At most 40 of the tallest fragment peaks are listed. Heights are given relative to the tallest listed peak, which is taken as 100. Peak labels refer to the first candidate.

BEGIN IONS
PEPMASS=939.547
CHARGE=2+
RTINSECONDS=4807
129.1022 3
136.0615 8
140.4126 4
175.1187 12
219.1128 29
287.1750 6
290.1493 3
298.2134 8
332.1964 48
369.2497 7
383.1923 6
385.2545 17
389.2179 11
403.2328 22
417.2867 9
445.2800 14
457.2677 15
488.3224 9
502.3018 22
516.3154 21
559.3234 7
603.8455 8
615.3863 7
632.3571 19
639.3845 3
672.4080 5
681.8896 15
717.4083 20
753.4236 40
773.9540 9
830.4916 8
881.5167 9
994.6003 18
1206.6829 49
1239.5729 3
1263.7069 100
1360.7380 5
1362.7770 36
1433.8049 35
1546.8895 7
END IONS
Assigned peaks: y1 (175.1187) | b2 (219.1128) | internal ALI (298.2134) | b3 (332.1964) | internal ALIA (369.2497) | internal GPDL (383.1923) | y3 (385.2545) | a4 (417.2867) | b4 (445.2800) | a5 (488.3224) | b5 (516.3154) | y11²⁺ (603.8455) | b6 (615.3863) | y12²⁺ (632.3571) | b7 (672.4080) | y13²⁺ (681.8896) | y14²⁺ (717.4083) | y7 (753.4236) | y15²⁺ (773.9540) | y16²⁺ (830.4916) | y8 (881.5167) | y9 (994.6003) | y11 (1206.6829) | y12 (1263.7069) | y13 (1362.7770) | y14 (1433.8049) | y15 (1546.8895)
Best candidate: FALIAVGPDLKPAAEPLR
Posterior probability: 0.99
Also possible: -
Modifications: none | Molecular formula: C88H144N22O23 | Explained intensity: 83% | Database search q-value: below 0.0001 | Protein: Alpha-2-macroglobulin domain protein (Pden_2364, A1B4L0)

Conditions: Species of origin: Paracoccus denitrificans SD1. Sample conditions: material: cells. The digest was prepared with trypsin. Instrument: Orbitrap Exploris 480, HCD.